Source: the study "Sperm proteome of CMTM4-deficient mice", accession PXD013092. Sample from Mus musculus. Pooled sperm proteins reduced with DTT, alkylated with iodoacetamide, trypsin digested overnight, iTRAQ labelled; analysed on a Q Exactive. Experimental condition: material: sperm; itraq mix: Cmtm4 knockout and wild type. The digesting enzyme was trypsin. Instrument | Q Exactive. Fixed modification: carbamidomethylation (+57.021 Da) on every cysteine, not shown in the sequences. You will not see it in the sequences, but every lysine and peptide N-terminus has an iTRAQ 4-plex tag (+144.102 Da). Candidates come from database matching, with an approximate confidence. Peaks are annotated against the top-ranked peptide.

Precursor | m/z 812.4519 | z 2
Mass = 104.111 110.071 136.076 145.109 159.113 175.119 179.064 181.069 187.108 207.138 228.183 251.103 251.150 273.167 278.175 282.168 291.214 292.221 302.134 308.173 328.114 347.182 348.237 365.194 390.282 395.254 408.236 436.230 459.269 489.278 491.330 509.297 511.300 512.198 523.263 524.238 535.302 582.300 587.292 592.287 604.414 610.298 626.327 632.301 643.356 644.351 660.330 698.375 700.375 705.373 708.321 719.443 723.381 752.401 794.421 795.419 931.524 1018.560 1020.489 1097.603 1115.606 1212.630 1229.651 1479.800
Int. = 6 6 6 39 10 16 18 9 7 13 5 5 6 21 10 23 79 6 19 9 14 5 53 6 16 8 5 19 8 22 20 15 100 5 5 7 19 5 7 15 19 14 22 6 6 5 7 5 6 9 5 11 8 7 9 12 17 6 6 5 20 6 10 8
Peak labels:
y1 291.214
y2 390.282
y3 491.330
y4 604.414
y5 719.443
y7 931.524
y8 1018.560
y9 1115.606
y10 1229.651
b1 282.168
b2 395.254
b3 509.297
b8 1020.489
y9-H2O 1097.603
y10-NH3 1212.630
int PDD 328.114
int PSPDD 512.198
imm. H 110.071
whole tag 145.109
Proposed sequence: HINPSPDDLTVK
Reliability: near certain, 99%
PTMs: only the fixed ones | Theoretical neutral mass: 1622.8872 Da | Mass error: +1.3 ppm | Cleavages seen: 10 of 11 | Protein: Adhesion G-protein coupled receptor G2 (Adgrg2, Q8CJ12) | Measured neutral mass: 1622.889 Da